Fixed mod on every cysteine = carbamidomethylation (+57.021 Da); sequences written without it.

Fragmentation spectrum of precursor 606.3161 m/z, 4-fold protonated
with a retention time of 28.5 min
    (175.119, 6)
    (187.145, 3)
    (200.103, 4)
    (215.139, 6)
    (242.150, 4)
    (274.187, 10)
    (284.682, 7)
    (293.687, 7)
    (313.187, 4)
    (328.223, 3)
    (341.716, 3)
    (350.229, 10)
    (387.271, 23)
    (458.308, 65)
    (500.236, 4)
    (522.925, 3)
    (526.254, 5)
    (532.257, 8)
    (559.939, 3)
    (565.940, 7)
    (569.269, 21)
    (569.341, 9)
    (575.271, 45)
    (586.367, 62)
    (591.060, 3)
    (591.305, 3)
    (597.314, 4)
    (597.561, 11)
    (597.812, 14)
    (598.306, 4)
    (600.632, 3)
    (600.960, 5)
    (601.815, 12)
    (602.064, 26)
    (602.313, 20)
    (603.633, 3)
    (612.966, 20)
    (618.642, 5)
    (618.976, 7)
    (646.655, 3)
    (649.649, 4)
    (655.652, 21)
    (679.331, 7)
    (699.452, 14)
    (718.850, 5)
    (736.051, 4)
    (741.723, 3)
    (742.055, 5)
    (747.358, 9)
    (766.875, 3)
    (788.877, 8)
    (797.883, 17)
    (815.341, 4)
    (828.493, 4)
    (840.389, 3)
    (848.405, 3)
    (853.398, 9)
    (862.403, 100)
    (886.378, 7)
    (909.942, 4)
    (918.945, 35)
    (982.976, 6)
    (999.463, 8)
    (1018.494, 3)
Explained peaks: y1 = 175.119 | b2 = 200.103 | int LQ = 242.150 | y2 = 274.187 | y5 2+ = 293.687 | int LQA = 313.187 | y6-NH3 2+ = 341.716 | y6 2+ = 350.229 | y3 = 387.271 | y4 = 458.308 | b14 3+ = 532.257 | y5-NH3 = 569.341 | b15 3+ = 575.271 | y5 = 586.367 | precursor-H2O 4+ = 601.815 | precursor-NH3 4+ = 602.064 | precursor-NH3 4+ iso1 = 602.313 | b16 3+ = 612.966 | b17 3+ = 655.652 | b18 3+ = 679.331 | y6 = 699.452 | b12 2+ = 718.850 | y19 3+ = 741.723 | y19 3+ iso1 = 742.055 | b13 2+ = 747.358 | b14-H2O 2+ = 788.877 | b14 2+ = 797.883 | y7 = 828.493 | b15-H2O 2+ = 853.398 | b15 2+ = 862.403 | b16-H2O 2+ = 909.942 | b16 2+ = 918.945 | b17 2+ = 982.976 | b18 2+ = 1018.494
Top candidate: AQQDKHSLRNEEGTELQAIVR - secure, 99%
PTMs: none
Molecular formula: C100H168N34O36
Calculated mass: 2421.2360 Da
Matched intensity: 78%
Precursor neutral mass: 2421.235 Da

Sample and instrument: Sample conditions: run type: standard. Fragmentation technique: HCD. No biological sample was used; the peptides were synthesised.